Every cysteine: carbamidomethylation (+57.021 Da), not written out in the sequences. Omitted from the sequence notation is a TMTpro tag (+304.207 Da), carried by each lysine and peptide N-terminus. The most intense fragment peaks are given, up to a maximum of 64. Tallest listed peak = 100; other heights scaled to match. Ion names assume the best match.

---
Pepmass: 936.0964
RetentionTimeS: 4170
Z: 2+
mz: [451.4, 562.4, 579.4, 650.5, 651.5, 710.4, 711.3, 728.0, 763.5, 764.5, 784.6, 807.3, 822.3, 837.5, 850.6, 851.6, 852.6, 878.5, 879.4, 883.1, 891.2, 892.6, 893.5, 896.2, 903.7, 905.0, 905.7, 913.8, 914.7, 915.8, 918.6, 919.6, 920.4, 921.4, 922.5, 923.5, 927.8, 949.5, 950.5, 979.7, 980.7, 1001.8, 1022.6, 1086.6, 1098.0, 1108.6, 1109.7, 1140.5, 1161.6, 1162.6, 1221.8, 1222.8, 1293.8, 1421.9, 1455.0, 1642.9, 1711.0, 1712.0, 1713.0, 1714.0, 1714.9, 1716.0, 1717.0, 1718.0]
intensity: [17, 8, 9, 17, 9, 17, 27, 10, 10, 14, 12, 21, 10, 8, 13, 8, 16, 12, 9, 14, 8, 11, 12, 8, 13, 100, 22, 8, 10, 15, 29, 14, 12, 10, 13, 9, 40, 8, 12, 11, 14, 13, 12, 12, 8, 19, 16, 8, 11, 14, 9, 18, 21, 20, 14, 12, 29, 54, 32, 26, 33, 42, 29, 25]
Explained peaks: 451.4 is y1; 562.4 is y2-NH3; 579.4 is y2; 650.5 is y3; 651.5 is y3 M+1; 763.5 is y4; 850.6 is b2; 851.6 is b2 M+1; 892.6 is y5; 979.7 is b3; 1108.6 is b4; 1109.7 is b4 M+1; 1221.8 is b5
Best hit: LKEELAQK (prob. 0.90)
Elemental formula: C66[13C]21H150N14[15N]6O23
Bonds covered: 6 of 7
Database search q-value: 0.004
Protein's organism: Rattus norvegicus
Residues whose order the peaks leave open: L1-K2

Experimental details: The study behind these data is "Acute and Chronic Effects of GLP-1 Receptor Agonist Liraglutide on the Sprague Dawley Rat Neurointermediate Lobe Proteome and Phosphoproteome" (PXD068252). The origin of the sample is Rattus norvegicus. Recorded for this sample: material: neurointermediate lobe of pituitary; strain: Sprague Dawley; fraction: 12. Digestion enzyme: trypsin. MS instrument: Orbitrap Fusion Lumos | fragmentation: CID. Fragments were measured at unit resolution, so match them within 0.5 m/z.